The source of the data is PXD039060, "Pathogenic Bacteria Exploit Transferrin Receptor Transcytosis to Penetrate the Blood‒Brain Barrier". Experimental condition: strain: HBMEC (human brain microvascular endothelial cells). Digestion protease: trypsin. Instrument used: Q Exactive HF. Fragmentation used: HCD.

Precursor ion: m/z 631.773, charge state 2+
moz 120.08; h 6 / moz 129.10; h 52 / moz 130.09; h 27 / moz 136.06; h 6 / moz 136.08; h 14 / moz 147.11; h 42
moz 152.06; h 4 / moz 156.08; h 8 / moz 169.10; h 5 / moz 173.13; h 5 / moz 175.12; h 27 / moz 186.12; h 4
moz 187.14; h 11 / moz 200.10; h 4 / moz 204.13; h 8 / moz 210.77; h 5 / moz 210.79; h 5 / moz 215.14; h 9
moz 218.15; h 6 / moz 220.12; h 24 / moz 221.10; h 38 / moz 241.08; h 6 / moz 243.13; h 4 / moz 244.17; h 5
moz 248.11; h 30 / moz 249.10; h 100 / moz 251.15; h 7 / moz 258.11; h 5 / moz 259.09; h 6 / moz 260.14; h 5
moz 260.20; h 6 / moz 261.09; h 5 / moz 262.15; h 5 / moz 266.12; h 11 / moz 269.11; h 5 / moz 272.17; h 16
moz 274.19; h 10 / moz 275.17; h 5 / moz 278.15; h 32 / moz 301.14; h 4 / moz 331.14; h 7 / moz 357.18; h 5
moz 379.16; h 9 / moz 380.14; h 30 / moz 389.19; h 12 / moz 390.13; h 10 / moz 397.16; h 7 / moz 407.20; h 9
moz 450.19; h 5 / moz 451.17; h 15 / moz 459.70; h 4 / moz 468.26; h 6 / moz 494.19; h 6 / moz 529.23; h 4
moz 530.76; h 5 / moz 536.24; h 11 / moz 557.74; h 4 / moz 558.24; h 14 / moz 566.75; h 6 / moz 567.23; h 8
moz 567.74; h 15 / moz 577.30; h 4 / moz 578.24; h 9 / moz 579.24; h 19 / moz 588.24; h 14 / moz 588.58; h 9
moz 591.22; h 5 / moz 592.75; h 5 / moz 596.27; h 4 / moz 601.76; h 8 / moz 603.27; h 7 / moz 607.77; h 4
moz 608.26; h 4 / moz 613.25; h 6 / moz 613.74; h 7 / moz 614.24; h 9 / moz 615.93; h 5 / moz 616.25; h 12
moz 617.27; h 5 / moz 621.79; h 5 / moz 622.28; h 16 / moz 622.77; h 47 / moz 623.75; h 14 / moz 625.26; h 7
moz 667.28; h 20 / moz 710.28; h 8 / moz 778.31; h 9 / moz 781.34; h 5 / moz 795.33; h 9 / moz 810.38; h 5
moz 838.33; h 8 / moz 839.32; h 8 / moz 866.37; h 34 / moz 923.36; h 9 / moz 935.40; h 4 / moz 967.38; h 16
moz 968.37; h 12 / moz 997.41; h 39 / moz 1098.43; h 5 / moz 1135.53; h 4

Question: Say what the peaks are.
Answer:
m/z 147.11: y1
m/z 278.15: y2
m/z 407.20: y3
m/z 536.24: y4
m/z 667.28: y5
m/z 795.33: y6
m/z 866.37: y7
m/z 997.41: y8
m/z 567.74: y9++
m/z 266.12: b2
m/z 397.16: b3
m/z 129.10: y1-H2O
m/z 130.09: y1-NH3
m/z 260.14: y2-H2O
m/z 389.19: y3-H2O
m/z 778.31: y6-NH3
m/z 248.11: b2-H2O
m/z 249.10: b2-NH3
m/z 379.16: b3-H2O
m/z 380.14: b3-NH3
m/z 450.19: b4-H2O
m/z 451.17: b4-NH3
m/z 578.24: b5-H2O
m/z 579.24: b5-NH3
m/z 710.28: b6-NH3
m/z 838.33: b7-H2O
m/z 839.32: b7-NH3
m/z 967.38: b8-H2O
m/z 968.37: b8-NH3
m/z 622.77: precursor-H2O++
m/z 200.10: internal-AQ
m/z 241.08: internal-EE-H2O
m/z 259.09: internal-EE
m/z 261.09: internal-ME
m/z 269.11: internal-HM
m/z 331.14: internal-MAQ
m/z 390.13: internal-MEE

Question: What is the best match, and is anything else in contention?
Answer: QHMAQMEEMK - confident